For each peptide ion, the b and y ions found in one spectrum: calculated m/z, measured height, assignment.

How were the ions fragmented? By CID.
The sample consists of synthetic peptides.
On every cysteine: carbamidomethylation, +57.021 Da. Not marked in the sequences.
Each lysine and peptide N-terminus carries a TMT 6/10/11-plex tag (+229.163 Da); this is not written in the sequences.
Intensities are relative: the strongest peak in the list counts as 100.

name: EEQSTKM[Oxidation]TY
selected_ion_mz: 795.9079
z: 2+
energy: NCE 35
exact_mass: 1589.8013
peak_list:
  359.213: 39.6  # b1
  430.164: 3.4  # y3
  444.739: 3.4  # y5^2+
  488.255: 65.5  # b2
  552.284: 1.7  # y7^2+
  581.329: 100.0  # b6^2+
  616.314: 44.8  # b3
  654.847: 68.9  # b7^2+
  703.346: 24.1  # b4
  705.371: 81.1  # b8^2+
  804.394: 12.1  # b5
  888.470: 13.8  # y5
  975.502: 27.6  # y6
  1103.560: 34.5  # y7
  1161.652: 10.3  # b6
  1232.603: 27.6  # y8

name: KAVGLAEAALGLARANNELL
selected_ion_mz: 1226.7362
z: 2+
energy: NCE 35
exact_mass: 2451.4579
peak_list:
  587.428: 48.0  # b1
  602.314: 1.0  # y5
  658.465: 35.0  # b2
  673.352: 2.0  # y6
  691.942: 5.0  # b10^2+
  720.453: 12.0  # b11^2+
  757.534: 32.0  # b3
  763.420: 1.0  # y15^2+
  776.995: 4.0  # b12^2+
  812.514: 13.0  # b13^2+
  814.555: 18.0  # b4
  819.962: 1.0  # y16^2+
  829.453: 8.0  # y7
  848.473: 1.0  # y17^2+
  890.564: 23.0  # b14^2+
  900.490: 13.0  # y8
  926.083: 10.0  # b15^2+
  927.639: 29.0  # b5
  933.526: 2.0  # y19^2+
  983.104: 19.0  # b16^2+
  998.676: 22.0  # b6
  1013.574: 12.0  # y9
  1040.126: 38.0  # b17^2+
  1070.595: 28.0  # y10
  1104.647: 100.0  # b18^2+
  1127.719: 49.0  # b7
  1161.189: 52.0  # b19^2+
  1183.679: 17.0  # y11
  1198.756: 26.0  # b8
  1254.716: 16.0  # y12
  1269.793: 32.0  # b9
  1325.754: 49.0  # y13
  1382.877: 18.0  # b10
  1439.899: 12.0  # b11
  1454.796: 12.0  # y14
  1525.833: 20.0  # y15
  1552.983: 12.0  # b12
  1624.020: 7.0  # b13
  1638.917: 8.0  # y16
  1695.939: 45.0  # y17
  1780.121: 1.0  # b14
  1795.007: 18.0  # y18
  1866.044: 33.0  # y19

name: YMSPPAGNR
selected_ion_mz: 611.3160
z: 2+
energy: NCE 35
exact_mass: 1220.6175
peak_list:
  175.119: 6.7  # y1
  289.162: 4.4  # y2
  346.183: 8.9  # y3
  393.234: 62.2  # b1
  417.220: 2.2  # y4
  514.273: 13.3  # y5
  524.274: 100.0  # b2
  698.358: 60.0  # y7
  708.359: 2.2  # b4
  805.412: 2.2  # b5
  829.398: 80.0  # y8
  876.449: 31.1  # b6
  933.470: 26.7  # b7
  1047.513: 31.1  # b8

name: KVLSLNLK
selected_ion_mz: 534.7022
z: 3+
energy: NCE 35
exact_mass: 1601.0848
peak_list:
  188.642: 1.0  # y1^2+
  294.218: 26.0  # b1^2+
  343.752: 52.0  # b2^2+
  376.276: 44.0  # y1
  400.294: 66.0  # b3^2+
  402.263: 1.0  # y5^2+
  443.810: 73.0  # b4^2+
  489.360: 33.0  # y2
  500.352: 35.0  # b5^2+
  508.339: 6.0  # y7^2+
  557.373: 100.0  # b6^2+
  587.428: 8.0  # b1
  603.403: 56.0  # y3
  613.915: 47.0  # b7^2+
  686.497: 23.0  # b2
  716.487: 29.0  # y4
  799.581: 5.0  # b3
  803.519: 48.0  # y5
  886.613: 6.0  # b4
  916.603: 14.0  # y6
  999.697: 3.0  # b5
  1015.671: 8.0  # y7
  1113.740: 4.0  # b6
  1226.824: 2.0  # b7

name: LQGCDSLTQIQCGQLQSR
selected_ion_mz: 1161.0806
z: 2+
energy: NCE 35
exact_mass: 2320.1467
peak_list:
  343.254: 5.0  # b1
  390.210: 2.0  # y3
  471.313: 13.0  # b2
  503.294: 5.0  # y4
  528.334: 6.0  # b3
  631.352: 2.0  # y5
  659.830: 5.0  # y11^2+
  688.365: 16.0  # b4
  716.372: 1.0  # y12^2+
  803.392: 100.0  # b5
  848.404: 21.0  # y7
  890.424: 17.0  # b6
  976.463: 33.0  # y8
  1003.508: 20.0  # b7
  1089.547: 20.0  # y9
  1104.556: 12.0  # b8
  1217.606: 15.0  # y10
  1232.614: 23.0  # b9
  1318.653: 25.0  # y11
  1345.698: 19.0  # b10
  1431.737: 8.0  # y12
  1473.757: 11.0  # b11
  1518.769: 63.0  # y13
  1633.788: 8.0  # b12
  1690.809: 2.0  # b13
  1793.827: 3.0  # y15
  1818.868: 5.0  # b14
  1850.848: 8.0  # y16
  1931.952: 2.0  # b15
  1978.907: 2.0  # y17

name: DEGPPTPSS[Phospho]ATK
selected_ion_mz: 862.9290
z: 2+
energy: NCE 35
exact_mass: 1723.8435
peak_list:
  345.197: 47.0  # b1
  376.276: 25.0  # y1
  450.225: 1.0  # y6^2+
  474.240: 65.0  # b2
  477.323: 15.0  # y2
  531.261: 51.0  # b3
  548.361: 47.0  # y3
  549.276: 11.0  # y8^2+
  597.802: 3.0  # y9^2+
  626.313: 3.0  # y10^2+
  628.314: 9.0  # b4
  690.834: 6.0  # y11^2+
  715.359: 5.0  # y4
  725.367: 6.0  # b5
  802.391: 14.0  # y5
  826.414: 100.0  # b6
  899.444: 47.0  # y6
  923.467: 2.0  # b7
  1000.491: 7.0  # y7
  1010.499: 6.0  # b8
  1097.544: 18.0  # y8
  1177.498: 2.0  # b9
  1194.597: 32.0  # y9
  1251.618: 30.0  # y10
  1349.582: 6.0  # b11
  1380.661: 5.0  # y11